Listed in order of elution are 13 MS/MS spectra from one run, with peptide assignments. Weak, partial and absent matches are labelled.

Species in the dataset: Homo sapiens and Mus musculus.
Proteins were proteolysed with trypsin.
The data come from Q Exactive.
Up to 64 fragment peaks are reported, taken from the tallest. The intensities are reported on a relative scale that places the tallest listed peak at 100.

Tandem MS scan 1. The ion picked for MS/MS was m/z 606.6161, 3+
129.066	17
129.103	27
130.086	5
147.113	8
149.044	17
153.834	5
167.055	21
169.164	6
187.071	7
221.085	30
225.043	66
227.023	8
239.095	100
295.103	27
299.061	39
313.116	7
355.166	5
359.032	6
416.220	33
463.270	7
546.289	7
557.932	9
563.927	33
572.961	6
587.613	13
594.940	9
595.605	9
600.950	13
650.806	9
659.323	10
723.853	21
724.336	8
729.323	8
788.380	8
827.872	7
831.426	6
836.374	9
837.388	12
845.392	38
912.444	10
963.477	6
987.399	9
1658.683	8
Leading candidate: GAGGEENKEN[Deamidated]ERPSAGSK (confidence 0.85); alternatively GAGGEEN[Deamidated]KENERPSAGSK (confidence 0.05)
Annotated peaks for the first candidate: 845.392 y(16)^2+; 563.927 y(16)^3+; 416.220 y(8)^2+; 129.103 y(1)-18; 723.853 y(13)^2+; 129.066 b(2); 600.950 p-17^3+; 659.323 y(12)^2+; 836.374 b(17)^2+; 987.399 b(10); 650.806 y(12)-17^2+; 147.113 y(1); 788.380 y(14)^2+; 546.289 y(6); 831.426 y(8); 130.086 y(1)-17

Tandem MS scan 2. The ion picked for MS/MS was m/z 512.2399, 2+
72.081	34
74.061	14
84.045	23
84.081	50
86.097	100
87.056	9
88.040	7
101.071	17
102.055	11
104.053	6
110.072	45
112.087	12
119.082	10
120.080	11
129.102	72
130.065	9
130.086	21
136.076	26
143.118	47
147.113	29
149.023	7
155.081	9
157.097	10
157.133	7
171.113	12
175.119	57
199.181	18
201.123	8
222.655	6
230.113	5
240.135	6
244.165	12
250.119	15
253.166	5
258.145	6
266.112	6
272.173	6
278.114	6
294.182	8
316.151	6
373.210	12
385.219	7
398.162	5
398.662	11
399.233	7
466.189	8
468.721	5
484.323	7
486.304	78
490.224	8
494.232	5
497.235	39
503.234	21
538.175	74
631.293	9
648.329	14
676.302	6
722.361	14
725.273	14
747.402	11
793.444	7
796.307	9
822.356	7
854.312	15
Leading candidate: none found

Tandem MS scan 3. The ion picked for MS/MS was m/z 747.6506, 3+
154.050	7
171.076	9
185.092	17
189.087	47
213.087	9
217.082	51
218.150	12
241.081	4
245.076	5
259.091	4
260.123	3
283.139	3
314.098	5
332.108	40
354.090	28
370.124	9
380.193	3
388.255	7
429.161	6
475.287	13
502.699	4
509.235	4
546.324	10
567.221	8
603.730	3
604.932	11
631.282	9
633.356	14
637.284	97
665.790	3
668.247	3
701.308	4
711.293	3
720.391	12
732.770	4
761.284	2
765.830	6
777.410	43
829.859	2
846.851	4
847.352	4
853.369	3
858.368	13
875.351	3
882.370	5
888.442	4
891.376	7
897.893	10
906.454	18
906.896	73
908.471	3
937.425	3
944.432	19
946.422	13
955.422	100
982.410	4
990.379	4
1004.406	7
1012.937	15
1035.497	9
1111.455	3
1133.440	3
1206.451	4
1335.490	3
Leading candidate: SEDPPGQEAGSEEEGSSASGLAK and a sodium ion in place of a proton (+21.982 Da), position not fixed by the fragments (confidence 0.90)
Annotated peaks: 955.422 y(20)^2+; 637.284 y(13)^2+; 906.896 y(19)^2+; 217.082 b(2); 189.087 a(2); 777.410 y(9); 332.108 b(3); 906.454 y(10); 185.092 int. DP-28; 1012.937 y(21)^2+; 633.356 y(7); 858.368 y(18)^2+; 475.287 y(5); 946.422 y(20)-18^2+; 720.391 y(8); 218.150 y(2); 546.324 y(6); 897.893 y(19)-18^2+; 213.087 int. DP; 1035.497 y(11); 388.255 y(4); 429.161 b(4); 765.830 y(16)^2+; 314.098 b(3)-18; 245.076 int. ED; 509.235 int. PPGQE; 241.081 int. EE-18; 701.308 y(15)^2+; 1206.451 b(12); 888.442 y(10)-18; 259.091 int. EE; 283.139 int. PGQ; 711.293 b(7); 380.193 int. PPGQ; 1335.490 b(13); 665.790 y(14)^2+; 829.859 y(17)^2+

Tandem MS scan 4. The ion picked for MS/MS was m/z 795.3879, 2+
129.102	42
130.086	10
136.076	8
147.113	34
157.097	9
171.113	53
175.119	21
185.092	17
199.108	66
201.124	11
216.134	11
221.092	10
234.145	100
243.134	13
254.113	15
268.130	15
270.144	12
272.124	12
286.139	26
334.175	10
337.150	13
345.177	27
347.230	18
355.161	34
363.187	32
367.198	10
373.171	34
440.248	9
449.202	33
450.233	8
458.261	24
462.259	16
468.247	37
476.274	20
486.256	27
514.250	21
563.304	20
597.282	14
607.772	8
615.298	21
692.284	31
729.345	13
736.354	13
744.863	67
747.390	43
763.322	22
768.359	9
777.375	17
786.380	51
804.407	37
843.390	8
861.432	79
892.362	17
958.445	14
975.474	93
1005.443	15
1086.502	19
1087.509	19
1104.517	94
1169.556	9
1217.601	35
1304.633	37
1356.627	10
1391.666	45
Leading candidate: TPSSLENGGPSSLESK (confidence 0.99)
Annotated peaks: 234.145 y(2); 1104.517 y(11); 975.474 y(10); 861.432 y(9); 744.863 y(15)^2+; 199.108 b(2); 171.113 a(2); 786.380 p-18^2+; 1391.666 y(14); 747.390 y(7); 129.102 y(1)-18; 1304.633 y(13); 804.407 y(8); 468.247 b(5)-18; 1217.601 y(12); 147.113 y(1); 373.171 b(4); 355.161 b(4)-18; 363.187 y(3); 345.177 y(3)-18; 486.256 b(5); 286.139 b(3); 458.261 y(4)-18; 514.250 int. PSSLE; 615.298 b(6); 476.274 y(4); 563.304 y(5); 1087.509 y(11)-18 isotope; 1086.502 y(11)-18; 185.092 int. PS; 254.113 int. PSS-18; 268.130 b(3)-18; 597.282 b(6)-18; 958.445 y(10)-17; 736.354 y(15)-17^2+; 243.134 int. LE; 729.345 b(7); 272.124 int. PSS; 216.134 y(2)-18; 201.124 int. SL; 1356.627 b(14); 130.086 y(1)-17; 768.359 b(8)-18; 157.097 int. PS-28; 843.390 b(9)

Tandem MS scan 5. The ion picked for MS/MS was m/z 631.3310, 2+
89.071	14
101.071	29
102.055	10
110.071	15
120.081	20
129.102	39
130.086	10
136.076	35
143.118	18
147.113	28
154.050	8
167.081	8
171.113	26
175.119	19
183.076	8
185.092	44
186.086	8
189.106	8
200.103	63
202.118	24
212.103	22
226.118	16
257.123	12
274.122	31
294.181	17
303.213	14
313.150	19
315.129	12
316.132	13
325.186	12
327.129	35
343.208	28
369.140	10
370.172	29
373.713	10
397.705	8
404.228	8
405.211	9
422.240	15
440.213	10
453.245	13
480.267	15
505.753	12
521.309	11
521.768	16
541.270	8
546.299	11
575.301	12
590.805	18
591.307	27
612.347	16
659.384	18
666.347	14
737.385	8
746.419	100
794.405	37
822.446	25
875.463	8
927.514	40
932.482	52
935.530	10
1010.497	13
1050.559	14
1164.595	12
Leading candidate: PNDLYLQDRK (confidence 0.99)
Annotated peaks: 129.102 y(1)-18; 136.076 immonium Y; 327.129 b(3); 101.071 immonium Q; 147.113 y(1); 822.446 y(6); 212.103 b(2); 659.384 y(5); 303.213 y(2); 1050.559 y(8); 1164.595 y(9); 546.299 y(4); 130.086 y(1)-17; 935.530 y(7); 440.213 b(4)

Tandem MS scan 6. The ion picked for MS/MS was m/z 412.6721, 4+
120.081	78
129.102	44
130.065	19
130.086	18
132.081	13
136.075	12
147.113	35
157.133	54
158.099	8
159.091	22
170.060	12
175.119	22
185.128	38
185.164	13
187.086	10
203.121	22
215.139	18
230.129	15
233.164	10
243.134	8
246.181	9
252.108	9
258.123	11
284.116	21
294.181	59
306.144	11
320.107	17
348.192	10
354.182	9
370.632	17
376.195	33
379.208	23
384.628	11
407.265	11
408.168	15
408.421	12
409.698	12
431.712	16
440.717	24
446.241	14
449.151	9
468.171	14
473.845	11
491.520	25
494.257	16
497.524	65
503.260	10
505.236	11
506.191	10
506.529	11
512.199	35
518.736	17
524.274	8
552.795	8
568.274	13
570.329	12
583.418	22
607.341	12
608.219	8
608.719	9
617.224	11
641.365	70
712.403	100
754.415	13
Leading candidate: IAWDDEETRDGFR plus a calcium ion in place of two protons (+37.947 Da), site not determined (confidence 0.90)
Annotated peaks: 120.081 immonium F; 157.133 a(2); 185.128 b(2); 512.199 y(12)^3+; 376.195 y(6)^2+; 440.717 y(7)^2+; 379.208 y(3); 159.091 immonium W; 175.119 y(1); 431.712 y(7)-18^2+; 408.168 p-18^4+; 408.421 p-18^4+ isotope; 505.236 y(8)^2+

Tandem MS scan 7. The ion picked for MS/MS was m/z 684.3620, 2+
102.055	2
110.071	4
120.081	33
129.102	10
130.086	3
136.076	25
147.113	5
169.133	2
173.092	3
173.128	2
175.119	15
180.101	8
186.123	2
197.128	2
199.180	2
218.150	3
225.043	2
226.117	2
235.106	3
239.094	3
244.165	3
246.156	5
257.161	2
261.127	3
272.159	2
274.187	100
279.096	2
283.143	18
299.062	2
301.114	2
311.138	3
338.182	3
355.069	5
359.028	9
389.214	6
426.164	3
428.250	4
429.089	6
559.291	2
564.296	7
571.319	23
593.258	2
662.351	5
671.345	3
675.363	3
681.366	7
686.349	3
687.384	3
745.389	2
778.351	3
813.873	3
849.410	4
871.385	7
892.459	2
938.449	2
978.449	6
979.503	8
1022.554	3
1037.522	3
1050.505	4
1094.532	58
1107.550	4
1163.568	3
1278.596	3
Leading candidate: not identified

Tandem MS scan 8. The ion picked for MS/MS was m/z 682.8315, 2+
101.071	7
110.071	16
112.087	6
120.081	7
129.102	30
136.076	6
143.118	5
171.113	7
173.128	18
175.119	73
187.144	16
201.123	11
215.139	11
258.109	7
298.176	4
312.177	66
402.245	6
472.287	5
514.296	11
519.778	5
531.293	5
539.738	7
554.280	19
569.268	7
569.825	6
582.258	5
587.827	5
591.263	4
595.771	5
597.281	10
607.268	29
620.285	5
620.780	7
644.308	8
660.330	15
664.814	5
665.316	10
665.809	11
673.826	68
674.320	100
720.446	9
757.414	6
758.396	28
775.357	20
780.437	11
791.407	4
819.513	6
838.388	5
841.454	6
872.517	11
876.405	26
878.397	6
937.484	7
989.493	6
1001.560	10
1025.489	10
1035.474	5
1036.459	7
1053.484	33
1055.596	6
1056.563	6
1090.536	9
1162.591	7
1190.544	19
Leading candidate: none found

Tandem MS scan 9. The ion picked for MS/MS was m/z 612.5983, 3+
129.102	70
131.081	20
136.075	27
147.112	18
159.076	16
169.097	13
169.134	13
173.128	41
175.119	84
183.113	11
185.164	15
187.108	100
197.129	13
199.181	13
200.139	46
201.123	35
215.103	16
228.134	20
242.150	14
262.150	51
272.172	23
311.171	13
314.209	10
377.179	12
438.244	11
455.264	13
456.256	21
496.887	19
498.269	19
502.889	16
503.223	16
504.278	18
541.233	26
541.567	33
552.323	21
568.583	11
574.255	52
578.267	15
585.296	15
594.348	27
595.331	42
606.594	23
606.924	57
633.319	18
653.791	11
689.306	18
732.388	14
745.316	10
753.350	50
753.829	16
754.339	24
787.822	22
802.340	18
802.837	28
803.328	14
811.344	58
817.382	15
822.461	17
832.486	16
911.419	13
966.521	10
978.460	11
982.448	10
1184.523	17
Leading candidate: no confident match

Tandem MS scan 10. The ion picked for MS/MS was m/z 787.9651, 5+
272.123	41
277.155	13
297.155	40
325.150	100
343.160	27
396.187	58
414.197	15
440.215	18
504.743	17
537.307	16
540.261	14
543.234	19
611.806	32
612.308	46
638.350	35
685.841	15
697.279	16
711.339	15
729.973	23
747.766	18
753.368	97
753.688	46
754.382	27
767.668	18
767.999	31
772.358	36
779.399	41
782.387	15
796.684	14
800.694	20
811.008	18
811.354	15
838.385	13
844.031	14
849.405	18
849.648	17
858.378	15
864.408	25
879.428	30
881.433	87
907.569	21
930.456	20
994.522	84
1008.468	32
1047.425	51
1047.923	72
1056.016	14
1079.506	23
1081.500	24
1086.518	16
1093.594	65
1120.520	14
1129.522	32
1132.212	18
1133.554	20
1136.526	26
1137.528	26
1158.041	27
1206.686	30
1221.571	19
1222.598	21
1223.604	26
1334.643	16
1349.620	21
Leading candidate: EAAAAEPPRENGLDEAGPGDETTGQEVIVIQDTGFSVK + a calcium ion in place of two protons (+37.947 Da) (site open) (confidence 0.40)
Annotated peaks: 325.150 b(4)-18; 753.368 y(7); 881.433 y(8); 994.522 y(9); 1093.594 y(10); 396.187 b(5)-18; 272.123 b(3); 638.350 y(6); 1129.522 y(21)^2+; 1206.686 y(11); 343.160 b(4); 1158.041 y(22)^2+; 1137.528 b(11) isotope; 1136.526 b(11); 864.408 y(8)-17; 930.456 y(17)^2+; 543.234 b(6); 537.307 y(5); 414.197 b(5); 711.339 b(14)^2+; 1120.520 y(21)-18^2+

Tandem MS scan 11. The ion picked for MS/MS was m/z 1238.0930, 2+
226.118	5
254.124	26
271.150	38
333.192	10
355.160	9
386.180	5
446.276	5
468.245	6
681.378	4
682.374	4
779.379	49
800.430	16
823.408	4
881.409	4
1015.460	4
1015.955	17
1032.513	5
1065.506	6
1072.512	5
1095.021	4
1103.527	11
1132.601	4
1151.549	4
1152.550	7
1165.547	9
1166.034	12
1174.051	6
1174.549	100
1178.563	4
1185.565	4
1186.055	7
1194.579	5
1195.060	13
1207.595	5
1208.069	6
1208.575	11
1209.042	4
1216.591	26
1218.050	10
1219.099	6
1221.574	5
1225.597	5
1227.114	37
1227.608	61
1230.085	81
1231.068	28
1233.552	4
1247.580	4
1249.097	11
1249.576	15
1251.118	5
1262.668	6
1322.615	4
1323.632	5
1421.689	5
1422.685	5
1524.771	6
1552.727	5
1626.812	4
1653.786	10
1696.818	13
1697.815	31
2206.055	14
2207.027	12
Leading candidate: NRPPGAADNTAWAVMTPQELWK with a sodium ion in place of a proton (+21.982 Da); the site is not settled (confidence 0.40)
Annotated peaks: 779.379 b(8); 271.150 b(2); 254.124 b(2)-17; 1696.818 y(14); 333.192 y(2); 1653.786 b(16); 1065.506 b(11); 446.276 y(3); 1422.685 b(14) isotope; 226.118 int. PGA; 1552.727 b(15); 1421.689 b(14); 1015.460 b(19)^2+; 1322.615 b(13)

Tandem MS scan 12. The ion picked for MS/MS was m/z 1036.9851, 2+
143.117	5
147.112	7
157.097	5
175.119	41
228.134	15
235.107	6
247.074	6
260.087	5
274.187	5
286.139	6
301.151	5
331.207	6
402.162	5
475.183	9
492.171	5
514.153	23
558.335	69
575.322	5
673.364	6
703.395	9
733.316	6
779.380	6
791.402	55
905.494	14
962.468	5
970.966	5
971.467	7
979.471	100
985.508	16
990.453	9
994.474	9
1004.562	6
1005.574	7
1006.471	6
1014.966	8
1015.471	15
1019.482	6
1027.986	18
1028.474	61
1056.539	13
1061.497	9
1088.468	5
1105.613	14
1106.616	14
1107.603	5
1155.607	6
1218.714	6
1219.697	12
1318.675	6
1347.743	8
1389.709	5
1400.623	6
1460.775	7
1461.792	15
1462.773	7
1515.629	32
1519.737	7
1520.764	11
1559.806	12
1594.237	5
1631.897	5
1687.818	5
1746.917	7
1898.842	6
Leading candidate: DFGGDVAAYVAPTNDLNGVR plus a sodium ion in place of a proton (+21.982 Da), site not determined (confidence 0.90)
Annotated peaks: 979.471 y(19)^2+; 558.335 y(5); 1028.474 p-17^2+; 175.119 y(1); 1515.629 b(15); 514.153 b(5); 1027.986 p-18^2+; 985.508 y(9); 228.134 int. LN; 1056.539 y(10); 1559.806 y(15); 971.467 y(19)-17^2+ isotope; 1898.842 b(19); 235.107 a(2); 673.364 y(6); 1318.675 y(12); 1400.623 b(14); 331.207 y(3); 1155.607 y(11); 157.097 int. GV; 1389.709 y(13); 970.966 y(19)-17^2+; 274.187 y(2); 1088.468 b(11)

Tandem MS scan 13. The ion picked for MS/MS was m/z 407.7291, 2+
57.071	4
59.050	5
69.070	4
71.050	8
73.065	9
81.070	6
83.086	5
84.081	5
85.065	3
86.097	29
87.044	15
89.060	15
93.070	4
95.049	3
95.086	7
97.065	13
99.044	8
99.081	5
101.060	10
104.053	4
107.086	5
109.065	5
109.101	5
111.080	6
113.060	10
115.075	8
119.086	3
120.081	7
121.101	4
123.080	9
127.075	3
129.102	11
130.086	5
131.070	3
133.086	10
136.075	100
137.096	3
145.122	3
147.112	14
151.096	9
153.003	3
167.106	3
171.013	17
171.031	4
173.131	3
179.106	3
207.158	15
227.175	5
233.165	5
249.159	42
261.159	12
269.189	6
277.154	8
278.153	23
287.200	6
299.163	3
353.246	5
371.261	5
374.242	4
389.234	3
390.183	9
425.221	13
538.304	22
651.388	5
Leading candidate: unidentified